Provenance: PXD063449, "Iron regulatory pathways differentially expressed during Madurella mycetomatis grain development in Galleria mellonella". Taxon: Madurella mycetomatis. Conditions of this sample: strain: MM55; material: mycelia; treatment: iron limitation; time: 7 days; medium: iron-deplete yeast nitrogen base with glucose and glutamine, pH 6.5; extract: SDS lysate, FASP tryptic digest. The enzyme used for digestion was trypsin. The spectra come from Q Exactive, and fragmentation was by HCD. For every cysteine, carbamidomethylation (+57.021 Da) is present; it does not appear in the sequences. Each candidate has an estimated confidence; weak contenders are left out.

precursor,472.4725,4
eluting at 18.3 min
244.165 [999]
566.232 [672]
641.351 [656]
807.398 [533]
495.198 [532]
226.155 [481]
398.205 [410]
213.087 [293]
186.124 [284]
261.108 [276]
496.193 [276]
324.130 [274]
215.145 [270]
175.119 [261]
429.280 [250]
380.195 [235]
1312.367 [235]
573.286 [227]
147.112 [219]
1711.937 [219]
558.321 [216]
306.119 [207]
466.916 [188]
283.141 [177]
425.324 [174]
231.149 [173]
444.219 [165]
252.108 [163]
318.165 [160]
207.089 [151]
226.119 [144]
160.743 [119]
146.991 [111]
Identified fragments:
147.11	y1
244.17	y2
429.28	y4
215.15	y4²⁺
398.21	y10³⁺
324.13	b3
495.20	b5
566.23	b6
226.16	y2-H2O
306.12	b3-H2O
186.12	int GK
213.09	int PD
Proposed peptides:
#1 ADHGNAEEM[Oxidation]KFPDGKPK, probability 99%
Modifications: oxidation on M9 | Formula: C80H123N23O28S | Mass error: -1.0 ppm | Explained intensity: 50% | Cleavages seen: 7 of 16 | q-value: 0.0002 | Protein match: 2,3-bisphosphoglycerate-independent phosphoglycerate mutase (MMYC01_206046, A0A175VZ47) | Location: 447-463 | Taxon: Madurella mycetomatis | Precursor neutral mass: 1885.861 Da | Termini: one end was not made by the enzyme | Stretches of unproven order: A1-H3, G4-N5, E8-D13, G14-K15